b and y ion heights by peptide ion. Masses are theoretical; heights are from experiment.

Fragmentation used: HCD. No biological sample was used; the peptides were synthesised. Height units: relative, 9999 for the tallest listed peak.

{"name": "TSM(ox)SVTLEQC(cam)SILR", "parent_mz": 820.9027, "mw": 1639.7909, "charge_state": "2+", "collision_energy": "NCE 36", "mz": [1119.583, 905.451, 1018.535, 776.408, 1305.683, 175.119, 1218.651, 648.350, 288.203, 423.154, 488.319, 189.087, 336.122, 401.287], "ab": [9999, 4299, 3701, 3000, 2700, 1899, 1800, 1400, 800, 700, 700, 600, 600, 300], "label": ["y9", "y7", "y8", "y6", "y11", "y1", "y10", "y5", "y2", "b4", "y4", "b2", "b3", "y3"]}

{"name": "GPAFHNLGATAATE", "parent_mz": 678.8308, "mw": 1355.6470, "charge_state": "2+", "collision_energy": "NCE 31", "mz": [249.108, 1108.553, 510.246, 148.060, 1037.516, 865.432, 519.262, 563.267, 966.479, 483.743, 650.320, 737.373, 794.394, 155.081, 226.119, 320.145, 433.219, 605.304, 624.289, 984.474], "ab": [9999, 5000, 4375, 3750, 3750, 3125, 2500, 2500, 2500, 1875, 1875, 1875, 1875, 1250, 1250, 1250, 1250, 1250, 1250, 1250], "label": ["y2", "b12", "b5", "y1", "b11", "b9", "b11++", "y6", "b10", "b10++", "y13++", "b7", "b8", "b2", "b3", "y3", "b9++", "b13++", "b6", "y10"]}

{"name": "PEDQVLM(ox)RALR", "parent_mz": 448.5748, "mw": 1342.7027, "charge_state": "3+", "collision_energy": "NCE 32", "mz": [623.832, 559.311, 501.797, 175.119, 227.103, 342.130, 359.240, 437.768, 470.188, 388.234, 569.257], "ab": [9999, 7294, 4055, 2973, 2702, 1351, 810, 810, 810, 540, 540], "label": ["y10++", "y9++", "y8++", "y1", "b2", "b3", "y3", "y7++", "b4", "y6++", "b5"]}

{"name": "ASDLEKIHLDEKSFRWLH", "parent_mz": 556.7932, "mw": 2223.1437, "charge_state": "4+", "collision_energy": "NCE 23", "mz": [689.365, 718.376, 156.077, 159.076, 613.328, 651.023, 690.362, 551.793, 570.314], "ab": [9999, 4284, 2856, 2856, 2856, 2856, 2856, 1428, 1428], "label": ["y16+++", "y17+++", "y1", "b2", "y14+++", "y15+++", "b12++", "y8++", "y13+++"]}

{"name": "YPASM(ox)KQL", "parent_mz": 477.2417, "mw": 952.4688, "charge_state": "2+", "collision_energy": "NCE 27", "mz": [395.710, 693.360, 790.413, 694.323, 261.123, 622.323, 411.694, 332.160, 260.160, 132.102, 388.255, 566.228, 347.184, 535.291, 822.381, 419.193], "ab": [9999, 3000, 2199, 1899, 1400, 1100, 800, 600, 400, 300, 300, 300, 200, 200, 200, 100], "label": ["y7++", "y6", "y7", "b6", "b2", "y5", "b7++", "b3", "y2", "y1", "y3", "b5", "y6++", "y4", "b7", "b4"]}

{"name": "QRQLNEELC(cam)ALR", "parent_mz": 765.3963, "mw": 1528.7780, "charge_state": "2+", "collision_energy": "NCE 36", "mz": [175.119, 1004.483, 898.438, 1245.626, 632.355, 761.397, 1117.567, 285.167, 1011.522, 890.440, 519.271, 769.395, 1242.590, 449.723, 1355.674, 288.203, 359.240, 640.353, 1171.552, 526.310, 413.226, 506.265, 623.316], "ab": [9999, 6699, 5497, 5200, 4599, 4399, 3701, 3601, 3501, 3300, 2700, 2500, 2099, 1899, 1600, 1300, 1100, 1100, 900, 500, 400, 400, 300], "label": ["y1", "y8", "b7", "y10", "y5", "y6", "y9", "b2", "b8", "y7", "y4", "b6", "b10", "b7++", "b11", "y2", "y3", "b5", "b9", "b4", "b3", "b8++", "y10++"]}

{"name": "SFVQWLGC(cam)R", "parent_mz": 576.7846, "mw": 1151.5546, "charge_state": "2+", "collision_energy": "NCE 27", "mz": [691.334, 235.108, 819.393, 392.171, 505.255, 918.461, 334.176, 459.734, 462.235, 410.200, 648.314, 335.150, 175.119, 761.398, 346.171], "ab": [9999, 9101, 7900, 5898, 5000, 4199, 2500, 1400, 1000, 800, 800, 500, 400, 400, 100], "label": ["y5", "b2", "y6", "y3", "y4", "y7", "b3", "y7++", "b4", "y6++", "b5", "y2", "y1", "b6", "y5++"]}